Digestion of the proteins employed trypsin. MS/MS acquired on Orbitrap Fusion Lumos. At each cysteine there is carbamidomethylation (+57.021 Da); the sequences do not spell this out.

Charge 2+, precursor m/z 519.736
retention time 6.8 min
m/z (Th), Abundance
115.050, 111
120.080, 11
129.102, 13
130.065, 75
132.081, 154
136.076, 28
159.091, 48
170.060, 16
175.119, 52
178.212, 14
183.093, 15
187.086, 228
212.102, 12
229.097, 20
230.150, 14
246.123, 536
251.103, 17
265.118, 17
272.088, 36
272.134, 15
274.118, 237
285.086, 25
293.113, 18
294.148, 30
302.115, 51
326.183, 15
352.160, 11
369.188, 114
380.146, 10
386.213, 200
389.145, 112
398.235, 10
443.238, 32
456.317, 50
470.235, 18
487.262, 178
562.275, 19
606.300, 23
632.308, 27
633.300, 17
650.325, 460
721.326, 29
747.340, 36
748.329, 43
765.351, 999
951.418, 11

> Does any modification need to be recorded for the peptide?
None to report.

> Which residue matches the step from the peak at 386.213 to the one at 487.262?
The residue mass of threonine (T) is 101.048, which matches the gap of 101.049.

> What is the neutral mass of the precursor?
1037.457 Da, the result of (m/z minus 1.00728) times 2.

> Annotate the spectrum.
175.119 [y1 +R], 386.213 [y3 +PN], 487.262 [y4 +T], 650.325 [y5 +Y], 765.351 [y6 +D], 274.118 [b2 +SW], 389.145 [b3 +D], 272.134 [y2-NH3], 369.188 [y3-NH3], 470.235 [y4-NH3], 632.308 [y5-H2O], 633.300 [y5-NH3], 747.340 [y6-H2O], 748.329 [y6-NH3], 246.123 [a2], 212.102 [int. PN], 265.118 [int. YT], 302.115 [int. WD], 380.146 [int. DYT], 136.076 [immonium Y], 159.091 [immonium W]

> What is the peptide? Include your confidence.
{"SWDYTPNR": "99%"}

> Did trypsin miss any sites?
Count: 0.

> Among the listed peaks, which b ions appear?
b2 and b3.

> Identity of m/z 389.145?
m/z 389.145, ion b3, the first 3 residues (SWD), charge 1+.

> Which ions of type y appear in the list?
y1, y3, y4, y5 and y6.